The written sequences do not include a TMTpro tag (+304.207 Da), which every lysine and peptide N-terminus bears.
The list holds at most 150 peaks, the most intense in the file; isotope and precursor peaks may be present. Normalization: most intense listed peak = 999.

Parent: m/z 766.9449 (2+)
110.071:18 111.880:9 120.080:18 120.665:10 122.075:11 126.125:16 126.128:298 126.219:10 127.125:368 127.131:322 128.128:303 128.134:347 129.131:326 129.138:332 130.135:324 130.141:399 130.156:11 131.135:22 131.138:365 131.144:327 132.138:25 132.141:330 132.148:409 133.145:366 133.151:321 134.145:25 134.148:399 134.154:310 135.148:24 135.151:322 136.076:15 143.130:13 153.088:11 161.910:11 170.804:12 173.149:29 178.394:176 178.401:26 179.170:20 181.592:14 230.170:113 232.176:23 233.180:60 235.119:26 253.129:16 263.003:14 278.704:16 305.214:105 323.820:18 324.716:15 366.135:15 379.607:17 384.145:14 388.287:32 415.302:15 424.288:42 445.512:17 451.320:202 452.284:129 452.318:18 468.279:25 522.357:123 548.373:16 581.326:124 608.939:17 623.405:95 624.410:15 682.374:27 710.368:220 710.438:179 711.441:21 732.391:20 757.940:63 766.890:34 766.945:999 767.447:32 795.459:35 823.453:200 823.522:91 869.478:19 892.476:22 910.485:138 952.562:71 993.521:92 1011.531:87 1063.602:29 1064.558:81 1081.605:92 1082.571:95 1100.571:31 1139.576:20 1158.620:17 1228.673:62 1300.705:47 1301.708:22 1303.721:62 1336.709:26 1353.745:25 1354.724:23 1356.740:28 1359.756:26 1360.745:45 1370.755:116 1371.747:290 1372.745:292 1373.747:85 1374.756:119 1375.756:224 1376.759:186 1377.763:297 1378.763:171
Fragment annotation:
  120.080 F immonium
  126.125 reporter
  126.128 reporter
  127.125 reporter
  127.131 reporter
  128.128 reporter
  128.134 reporter
  129.131 reporter
  129.138 reporter
  130.135 reporter
  130.141 reporter
  131.135 reporter
  131.138 reporter
  131.144 reporter
  132.138 reporter
  132.141 reporter
  132.148 reporter
  133.145 reporter
  133.151 reporter
  134.145 reporter
  134.148 reporter
  134.154 reporter
  135.148 reporter
  135.151 reporter
  305.214 tag ion
  424.288 a1
  451.320 y1
  452.284 b1
  522.357 y2
  581.326 b2
  623.405 y3
  624.410 y3 iso1
  682.374 a3
  710.368 b3
  710.438 y4
  711.441 y4 iso1
  757.940 prec-H2O^2+
  766.945 prec^2+
  767.447 prec^2+ iso1
  795.459 a4
  823.453 b4
  823.522 y5
  892.476 b5-H2O
  910.485 b5
  952.562 y6
  993.521 b6-H2O
  1011.531 b6
  1063.602 y7-H2O
  1064.558 b7-H2O
  1081.605 y7
  1082.571 b7
ID: FEELSTAK [near certain, 99%]
Chemical formula: C57[13C]14H115N11[15N]4O21
Precursor error: +0.6 ppm
Share of listed intensity explained: 75%
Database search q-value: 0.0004
Taxon: Saccharomyces cerevisiae

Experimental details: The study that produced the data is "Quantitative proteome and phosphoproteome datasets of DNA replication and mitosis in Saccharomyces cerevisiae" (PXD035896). The sample material stems from Saccharomyces cerevisiae. Cells harvested by centrifugation, rinsed with 20% TCA, digested, TMT-labelled and multiplexed; proteome and phosphopeptide-enriched fractions analysed on Orbitrap Fusion Lumos and Orbitrap Eclipse. The sample was digested using trypsin. Fragmentation was done with HCD.